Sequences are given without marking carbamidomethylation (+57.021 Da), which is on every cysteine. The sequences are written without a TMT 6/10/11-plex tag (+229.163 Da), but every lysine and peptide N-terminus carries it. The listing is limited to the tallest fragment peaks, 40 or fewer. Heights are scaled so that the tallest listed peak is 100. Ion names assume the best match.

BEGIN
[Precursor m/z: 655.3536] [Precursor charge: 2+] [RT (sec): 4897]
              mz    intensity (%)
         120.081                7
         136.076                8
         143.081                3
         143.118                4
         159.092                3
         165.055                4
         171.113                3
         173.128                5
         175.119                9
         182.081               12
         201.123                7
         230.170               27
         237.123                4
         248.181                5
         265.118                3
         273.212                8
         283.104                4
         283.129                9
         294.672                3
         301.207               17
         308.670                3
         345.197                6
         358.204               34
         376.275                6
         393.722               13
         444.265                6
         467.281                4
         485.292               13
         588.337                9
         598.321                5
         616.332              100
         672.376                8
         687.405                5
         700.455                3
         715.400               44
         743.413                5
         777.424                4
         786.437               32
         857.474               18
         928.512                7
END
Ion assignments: y1 at 182.081 | y2 at 283.129 | b1 at 301.207 | b3 at 485.292 | b4 at 616.332 | b5 at 715.400 | b6 at 786.437 | b7 at 857.474 | b8 at 928.512 | y2-H2O at 265.118 | b3-H2O at 467.281 | b4-H2O at 598.321 | a1 at 273.212 | a4 at 588.337 | a5 at 687.405 | AA internal at 143.081 | VA-CO internal at 143.118 | VA internal at 171.113 | VT-CO internal at 173.128 | VT internal at 201.123 | imm. Y at 136.076 | intact tag at 230.170
Candidates, best first:
1. APSMVAAAVTY (0.99)
PTMs: only the fixed ones
Chemical formula: C56[13C]4H97N12[15N]O17S
Intensity explained: 73%
Cleavages seen: 9 of 10
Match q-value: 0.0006
Source protein: ATP synthase F(0) complex subunit g, mitochondrial (Atp5mg, Q9CPQ8)
Protein positions: 12-22
Species: Mus musculus
Neutral mass: 1308.693 Da
Cleavage: one end was not made by the enzyme
Residues whose order the peaks leave open: P2-S3

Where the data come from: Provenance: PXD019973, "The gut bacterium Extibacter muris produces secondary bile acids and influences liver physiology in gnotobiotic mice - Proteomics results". The biological material was derived from Mus musculus. Sample details: material: liver. The sample was digested using trypsin. The experiment used Q Exactive HF as its mass spectrometer.